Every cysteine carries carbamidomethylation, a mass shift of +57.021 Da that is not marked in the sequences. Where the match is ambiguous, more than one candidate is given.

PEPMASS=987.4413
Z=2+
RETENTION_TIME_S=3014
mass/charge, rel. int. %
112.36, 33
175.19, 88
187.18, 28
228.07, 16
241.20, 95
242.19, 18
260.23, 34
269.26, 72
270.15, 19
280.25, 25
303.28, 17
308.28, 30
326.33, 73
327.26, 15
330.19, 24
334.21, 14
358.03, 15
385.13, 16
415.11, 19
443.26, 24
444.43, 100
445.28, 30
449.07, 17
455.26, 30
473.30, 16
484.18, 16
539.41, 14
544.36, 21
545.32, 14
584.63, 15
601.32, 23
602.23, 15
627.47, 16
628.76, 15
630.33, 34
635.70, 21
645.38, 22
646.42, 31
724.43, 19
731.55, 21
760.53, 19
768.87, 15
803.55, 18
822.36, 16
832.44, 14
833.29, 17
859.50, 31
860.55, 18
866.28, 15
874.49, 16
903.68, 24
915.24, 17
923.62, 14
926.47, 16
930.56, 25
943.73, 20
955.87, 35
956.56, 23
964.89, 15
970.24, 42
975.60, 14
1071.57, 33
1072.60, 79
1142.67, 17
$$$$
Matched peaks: 175.19 (y1), 241.20 (a2), 269.26 (b2), 303.28 (y2), 308.28 (b3-H2O), 326.33 (b3), 455.26 (b4), 760.53 (y13^2), 832.44 (b7), 859.50 (y7), 860.55 (y7 13C), 956.56 (y8-H2O), 1071.57 (y9), 1142.67 (y10)
Assignment: (+26)-ELGEM(ox)DDAPDENEALKR, probability 85%
Modifications: an acetaldehyde adduct on the N-terminus and oxidation on M5
Monoisotopic mass: 1972.8684 Da
Mass error: -0.2 ppm
Explained intensity: 33%
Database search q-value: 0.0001
Precursor neutral mass: 1972.868 Da

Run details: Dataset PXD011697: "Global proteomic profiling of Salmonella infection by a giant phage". Conditions of this sample: organism: Salmonella enterica serovar Typhimurium; material: cells; medium: M9CA medium with glucose. Peptides were produced with trypsin as the protease. MS used: Orbitrap Fusion Lumos. MS2 resolution: low (0.5 m/z tolerance).